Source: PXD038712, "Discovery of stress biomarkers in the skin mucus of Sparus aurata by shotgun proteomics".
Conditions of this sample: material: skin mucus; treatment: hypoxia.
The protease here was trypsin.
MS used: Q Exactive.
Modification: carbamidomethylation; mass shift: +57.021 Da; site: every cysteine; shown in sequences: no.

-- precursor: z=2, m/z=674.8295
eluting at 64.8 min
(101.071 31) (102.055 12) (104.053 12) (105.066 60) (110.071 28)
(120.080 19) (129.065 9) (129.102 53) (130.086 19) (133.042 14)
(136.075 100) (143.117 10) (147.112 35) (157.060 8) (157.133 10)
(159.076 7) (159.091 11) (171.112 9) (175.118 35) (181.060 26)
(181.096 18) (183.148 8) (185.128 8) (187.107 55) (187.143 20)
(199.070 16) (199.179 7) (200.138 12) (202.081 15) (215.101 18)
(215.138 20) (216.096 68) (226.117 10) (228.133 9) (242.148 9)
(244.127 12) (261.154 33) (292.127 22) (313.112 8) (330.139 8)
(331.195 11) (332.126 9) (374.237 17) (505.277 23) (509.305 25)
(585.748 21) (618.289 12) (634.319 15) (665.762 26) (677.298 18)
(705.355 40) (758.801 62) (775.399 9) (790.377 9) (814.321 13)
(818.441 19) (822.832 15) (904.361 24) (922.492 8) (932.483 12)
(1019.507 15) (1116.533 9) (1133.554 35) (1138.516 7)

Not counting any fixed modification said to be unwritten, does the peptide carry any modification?
Nope.

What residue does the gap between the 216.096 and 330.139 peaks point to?
The difference is 114.043, which corresponds to asparagine (N), residue mass 114.043.

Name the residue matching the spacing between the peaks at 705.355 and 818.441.
That is a gap of 113.086, so it matches leucine or isoleucine (L/I) (residue mass 113.084).

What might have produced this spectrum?
SQNSNLAEMLNK (confidence 0.99)

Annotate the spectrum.
101.071,immonium Q
102.055,immonium E
104.053,immonium M
129.102,y(1)-18
130.086,y(1)-17
147.112,y(1)
199.070,b(2)-17
216.096,b(2)
244.127,y(2)-17
261.154,y(2)
313.112,b(3)-17
330.139,b(3)
332.126,internal AEM
374.237,y(3)
505.277,y(4)
634.319,y(5)
705.355,y(6)
818.441,y(7)
932.483,y(8)
1019.507,y(9)
1116.533,y(10)-17
1133.554,y(10)

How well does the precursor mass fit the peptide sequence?
With a calculated m/z of 674.8299, the error comes to -0.6 ppm.

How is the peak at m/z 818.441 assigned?
The identity of the m/z 818.441 peak is y(7): the last 7 residues (LAEMLNK), charge 1+.

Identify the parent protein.
Keratin, type I cytoskeletal 18-like (LOC115577206, A0A671WW90), residues 283 to 294.